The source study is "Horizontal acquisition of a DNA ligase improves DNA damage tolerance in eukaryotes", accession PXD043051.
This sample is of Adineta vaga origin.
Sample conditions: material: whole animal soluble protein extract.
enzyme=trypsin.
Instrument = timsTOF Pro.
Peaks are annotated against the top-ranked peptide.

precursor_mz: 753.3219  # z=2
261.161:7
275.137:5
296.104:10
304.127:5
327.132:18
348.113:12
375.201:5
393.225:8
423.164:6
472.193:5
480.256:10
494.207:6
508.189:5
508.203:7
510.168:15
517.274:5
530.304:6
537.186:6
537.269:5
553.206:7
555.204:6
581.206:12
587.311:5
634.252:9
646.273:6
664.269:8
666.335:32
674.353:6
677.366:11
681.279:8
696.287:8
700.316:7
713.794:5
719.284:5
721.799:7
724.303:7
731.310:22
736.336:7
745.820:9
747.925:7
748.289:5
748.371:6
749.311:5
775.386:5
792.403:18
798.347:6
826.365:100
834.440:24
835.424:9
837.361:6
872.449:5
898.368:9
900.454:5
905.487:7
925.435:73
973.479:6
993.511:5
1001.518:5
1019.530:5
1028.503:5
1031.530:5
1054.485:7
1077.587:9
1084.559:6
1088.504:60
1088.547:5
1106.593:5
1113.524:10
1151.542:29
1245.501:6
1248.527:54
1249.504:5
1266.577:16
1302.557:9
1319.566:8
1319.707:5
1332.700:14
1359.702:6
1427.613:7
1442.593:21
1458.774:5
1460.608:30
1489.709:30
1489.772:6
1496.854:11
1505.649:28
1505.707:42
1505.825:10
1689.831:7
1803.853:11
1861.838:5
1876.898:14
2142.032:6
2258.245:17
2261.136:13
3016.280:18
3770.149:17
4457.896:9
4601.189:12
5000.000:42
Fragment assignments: 393.225 [y3 +FAR]; 480.256 [y4 +S]; 666.335 [y5 +W]; 826.365 [y6 +C[Carbamidomethyl]]; 925.435 [y7 +V]; 1088.504 [y8 +Y]; 1248.527 [y9 +C[Carbamidomethyl]]; 1319.566 [y10 +A]; 581.206 [b5]; 553.206 [a5]; 494.207 [AC[Carbamidomethyl]YV internal]
Likeliest peptide: DAAC[Carbamidomethyl]YVC[Carbamidomethyl]WSFAR
How sure: 99%
Modified residues: carbamidomethylation on C4 and carbamidomethylation on C7; Calculated mass: 1504.6228 Da; Bonds covered: 8 of 11; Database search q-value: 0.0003; Precursor neutral mass: 1504.629 Da; Stretches of unproven order: D1-A2, F10-R12